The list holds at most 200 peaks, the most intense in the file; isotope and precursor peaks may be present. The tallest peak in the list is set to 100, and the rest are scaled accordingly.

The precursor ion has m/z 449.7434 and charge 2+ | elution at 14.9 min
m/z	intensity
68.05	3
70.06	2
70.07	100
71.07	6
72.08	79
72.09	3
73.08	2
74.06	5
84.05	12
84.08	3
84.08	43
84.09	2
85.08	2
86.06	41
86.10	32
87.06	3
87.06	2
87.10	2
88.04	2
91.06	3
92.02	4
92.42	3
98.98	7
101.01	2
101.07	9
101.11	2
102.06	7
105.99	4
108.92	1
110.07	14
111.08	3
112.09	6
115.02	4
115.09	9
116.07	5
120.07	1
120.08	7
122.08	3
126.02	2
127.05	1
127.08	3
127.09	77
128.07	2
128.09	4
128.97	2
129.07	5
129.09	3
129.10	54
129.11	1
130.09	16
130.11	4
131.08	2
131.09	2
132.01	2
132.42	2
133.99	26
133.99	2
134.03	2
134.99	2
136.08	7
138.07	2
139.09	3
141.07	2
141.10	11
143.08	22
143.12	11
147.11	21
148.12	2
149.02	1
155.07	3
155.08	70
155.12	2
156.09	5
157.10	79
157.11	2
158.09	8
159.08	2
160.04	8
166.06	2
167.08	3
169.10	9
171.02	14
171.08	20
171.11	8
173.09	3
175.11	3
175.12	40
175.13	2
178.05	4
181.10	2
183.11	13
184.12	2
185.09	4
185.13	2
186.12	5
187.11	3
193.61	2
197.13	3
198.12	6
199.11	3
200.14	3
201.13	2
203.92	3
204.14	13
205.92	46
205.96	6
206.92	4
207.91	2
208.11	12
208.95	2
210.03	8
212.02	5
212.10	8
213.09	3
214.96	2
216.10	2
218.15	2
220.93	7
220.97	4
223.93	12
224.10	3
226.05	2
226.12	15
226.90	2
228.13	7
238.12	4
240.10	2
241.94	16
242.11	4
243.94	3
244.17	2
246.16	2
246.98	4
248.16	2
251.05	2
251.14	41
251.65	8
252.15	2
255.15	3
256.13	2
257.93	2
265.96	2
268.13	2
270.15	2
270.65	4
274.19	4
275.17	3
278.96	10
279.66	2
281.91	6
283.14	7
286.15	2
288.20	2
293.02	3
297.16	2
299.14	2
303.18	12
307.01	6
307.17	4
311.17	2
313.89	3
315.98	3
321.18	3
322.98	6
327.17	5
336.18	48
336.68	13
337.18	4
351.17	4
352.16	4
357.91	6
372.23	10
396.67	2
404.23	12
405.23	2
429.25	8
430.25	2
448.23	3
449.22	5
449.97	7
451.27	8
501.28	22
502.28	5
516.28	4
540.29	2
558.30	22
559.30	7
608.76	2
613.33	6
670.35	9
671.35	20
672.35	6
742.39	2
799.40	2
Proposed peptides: {"VGAP(+15.99)GPTGAR": "90%"}
PTMs: oxidation on P4; Elemental formula: C37H63N13O13; Precursor error: +6.0 ppm; Bond coverage: 8 of 9; Protein match: Collagen type I alpha 2 chain (COL1A2, H0VHD0); Location: 203-212; Measured neutral mass: 897.472 Da; Order not shown by the fragments: V1-G2
Ions assigned:
* 70.07 = imm. P
* 157.10 = b2
* 72.08 = imm. V
* 129.10 = a2
* 336.18 = y7++
* 251.14 = y5++
* 175.12 = y1
* 558.30 = y6
* 501.28 = y5
* 671.35 = y7
* 336.68 = y7++ isotope
* 404.23 = y4
* 303.18 = y3
* 251.65 = y5++ isotope
* 158.09 = y1-NH3
* 228.13 = b3
* 559.30 = y6 isotope
* 112.09 = imm. R-NH3
* 672.35 = y7 isotope
* 71.07 = imm. P isotope
* 502.28 = y5 isotope
* 327.17 = y7-H2O++
* 74.06 = imm. T
* 337.18 = y7++ 2nd isotope
* 270.65 = y6-H2O++
* 238.12 = internal GPT-H2O
* 242.11 = internal GAP(+15.99)
* 130.11 = a2 isotope
* 139.09 = b2-H2O
* 200.14 = a3
* 157.11 = y1-H2O
* 268.13 = internal P(+15.99)GP
* 742.39 = y8
* 279.66 = y6++
* 246.16 = y2
* 73.08 = imm. V isotope
* 540.29 = y6-H2O
* 299.14 = internal GAP(+15.99)G
* 405.23 = y4 isotope
* 286.15 = y3-NH3
* 252.15 = y5++ 2nd isotope
* 256.13 = internal GPT

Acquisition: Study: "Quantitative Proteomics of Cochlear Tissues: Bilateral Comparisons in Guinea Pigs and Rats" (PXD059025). The study's record names Rattus norvegicus and Cavia porcellus. Conditions of this sample: run type: fraction series; material: cochlea (whole tissue); health: healthy; extract: SDS-PAGE in-gel trypsin digest; fraction: gel slice 2. Protease: trypsin. Fragmentation was carried out by HCD, with Q Exactive as the instrument.